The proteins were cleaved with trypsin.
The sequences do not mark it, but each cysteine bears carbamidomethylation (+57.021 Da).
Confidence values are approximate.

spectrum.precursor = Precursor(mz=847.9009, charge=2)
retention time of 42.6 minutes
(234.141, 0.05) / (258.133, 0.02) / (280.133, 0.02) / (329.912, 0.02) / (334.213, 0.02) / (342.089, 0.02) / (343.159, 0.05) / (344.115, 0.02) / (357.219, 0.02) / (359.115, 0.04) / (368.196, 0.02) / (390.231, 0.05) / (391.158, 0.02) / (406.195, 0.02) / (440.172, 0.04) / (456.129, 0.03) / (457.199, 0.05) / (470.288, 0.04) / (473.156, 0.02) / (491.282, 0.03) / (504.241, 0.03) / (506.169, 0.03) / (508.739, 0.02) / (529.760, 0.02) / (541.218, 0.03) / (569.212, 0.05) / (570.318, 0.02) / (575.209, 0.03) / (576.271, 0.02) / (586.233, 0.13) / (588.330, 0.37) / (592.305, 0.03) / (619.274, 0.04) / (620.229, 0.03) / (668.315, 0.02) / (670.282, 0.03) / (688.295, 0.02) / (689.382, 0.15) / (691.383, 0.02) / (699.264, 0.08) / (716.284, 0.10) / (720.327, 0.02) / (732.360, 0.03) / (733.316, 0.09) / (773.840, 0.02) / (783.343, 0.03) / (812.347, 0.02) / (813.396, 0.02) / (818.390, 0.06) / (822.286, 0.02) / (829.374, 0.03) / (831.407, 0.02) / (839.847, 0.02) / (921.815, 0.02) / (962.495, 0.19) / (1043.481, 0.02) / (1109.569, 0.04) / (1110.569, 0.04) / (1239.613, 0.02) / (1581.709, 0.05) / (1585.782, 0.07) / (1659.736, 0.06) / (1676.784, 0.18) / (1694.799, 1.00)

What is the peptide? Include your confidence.
LNDNEFLCTPTGVSK (almost certain, 99%)

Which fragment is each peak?
mz,ion
234.14,y2
343.16,b3
390.23,y4
391.16,int NEF
440.17,b4-NH3
457.20,b4
473.16,int NDNE
491.28,y5
504.24,int NEFL
569.21,b5-NH3
570.32,y6-H2O
586.23,b5
588.33,y6
668.32,y12-NH3^2
689.38,y7
716.28,b6-NH3
733.32,b6
829.37,b7-NH3
831.41,y8-H2O
962.50,y9
1109.57,y10
1110.57,y10 iso1
1581.71,y14
1694.80,parent

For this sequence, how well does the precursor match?
The calculated m/z is 847.9063, so the error is -6.4 ppm.